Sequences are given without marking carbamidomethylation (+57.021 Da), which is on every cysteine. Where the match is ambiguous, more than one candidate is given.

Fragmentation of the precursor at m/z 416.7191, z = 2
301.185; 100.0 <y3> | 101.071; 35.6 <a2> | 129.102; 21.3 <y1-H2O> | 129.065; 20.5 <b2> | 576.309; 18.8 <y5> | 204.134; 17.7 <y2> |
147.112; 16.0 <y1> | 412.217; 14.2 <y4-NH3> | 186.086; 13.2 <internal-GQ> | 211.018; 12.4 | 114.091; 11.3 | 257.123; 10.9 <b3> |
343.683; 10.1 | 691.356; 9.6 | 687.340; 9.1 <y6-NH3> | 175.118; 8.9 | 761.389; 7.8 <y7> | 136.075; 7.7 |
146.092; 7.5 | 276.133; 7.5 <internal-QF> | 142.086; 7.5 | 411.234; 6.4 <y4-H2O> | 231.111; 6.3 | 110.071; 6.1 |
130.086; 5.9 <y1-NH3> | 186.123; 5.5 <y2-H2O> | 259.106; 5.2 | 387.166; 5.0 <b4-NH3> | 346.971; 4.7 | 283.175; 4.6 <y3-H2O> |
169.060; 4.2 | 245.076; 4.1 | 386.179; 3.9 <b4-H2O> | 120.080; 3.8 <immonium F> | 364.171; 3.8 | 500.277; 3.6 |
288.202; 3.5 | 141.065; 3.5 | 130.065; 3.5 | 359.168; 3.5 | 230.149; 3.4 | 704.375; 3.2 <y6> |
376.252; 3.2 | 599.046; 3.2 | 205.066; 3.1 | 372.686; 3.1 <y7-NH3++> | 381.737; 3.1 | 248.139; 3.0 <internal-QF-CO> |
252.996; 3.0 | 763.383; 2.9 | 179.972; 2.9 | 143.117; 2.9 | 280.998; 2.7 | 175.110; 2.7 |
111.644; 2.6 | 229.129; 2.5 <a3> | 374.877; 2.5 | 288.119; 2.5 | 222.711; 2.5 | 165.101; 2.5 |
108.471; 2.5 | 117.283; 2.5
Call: AGQFQPGK, probability 0.99
Mods: none
Molecular formula: C37H57N11O11
Calculated mass: 831.4239 Da
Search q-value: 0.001
Measured neutral mass: 831.424 Da
Residues whose order the peaks leave open: F4-Q5

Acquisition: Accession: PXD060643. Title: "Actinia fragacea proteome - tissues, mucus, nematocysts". The sample under study is from Actinia fragacea. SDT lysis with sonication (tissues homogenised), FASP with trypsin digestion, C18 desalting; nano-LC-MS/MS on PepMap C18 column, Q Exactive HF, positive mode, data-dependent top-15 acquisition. Recorded for this sample: extract: SDT buffer protein extract, trypsin digest. For digestion, trypsin was used. Measured on Q Exactive HF.